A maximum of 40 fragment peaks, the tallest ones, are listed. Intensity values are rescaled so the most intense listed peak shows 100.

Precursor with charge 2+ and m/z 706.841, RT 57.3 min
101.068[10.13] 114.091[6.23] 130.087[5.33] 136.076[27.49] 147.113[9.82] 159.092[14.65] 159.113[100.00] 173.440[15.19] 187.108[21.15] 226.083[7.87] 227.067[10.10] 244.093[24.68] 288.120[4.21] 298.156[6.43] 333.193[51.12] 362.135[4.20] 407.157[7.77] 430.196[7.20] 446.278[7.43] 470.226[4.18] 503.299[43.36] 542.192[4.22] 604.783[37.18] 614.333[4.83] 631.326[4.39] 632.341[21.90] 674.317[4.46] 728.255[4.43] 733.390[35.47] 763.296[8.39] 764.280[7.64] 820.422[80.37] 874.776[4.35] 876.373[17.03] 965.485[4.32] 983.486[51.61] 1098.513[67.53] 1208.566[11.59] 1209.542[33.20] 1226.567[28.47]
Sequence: SVQDYSTEGLWK
Est. probability: 0.99
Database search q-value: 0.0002
Source protein: Dystonin (DST, Q03001)
Location: 5637-5648
Identified fragments: y1-NH3+ at 130.087 | imm(Y) at 136.076 | y1+ at 147.113 | imm(W) at 159.092 | a2+ at 159.113 | b2+ at 187.108 | internal QD at 244.093 | internal TEG at 288.120 | y2+ at 333.193 | internal QDY at 407.157 | b4+ at 430.196 | y3+ at 446.278 | y4+ at 503.299 | y10-H2O++ at 604.783 | y5-H2O+ at 614.333 | y5+ at 632.341 | y6+ at 733.390 | y7+ at 820.422 | y8+ at 983.486 | y9+ at 1098.513 | y10-H2O+ at 1208.566 | y10-NH3+ at 1209.542 | y10+ at 1226.567

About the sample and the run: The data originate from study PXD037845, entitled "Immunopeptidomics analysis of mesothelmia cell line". The sample originates from Homo sapiens. No protease digestion was performed before the peptides were measured. The spectra were recorded on Orbitrap Fusion.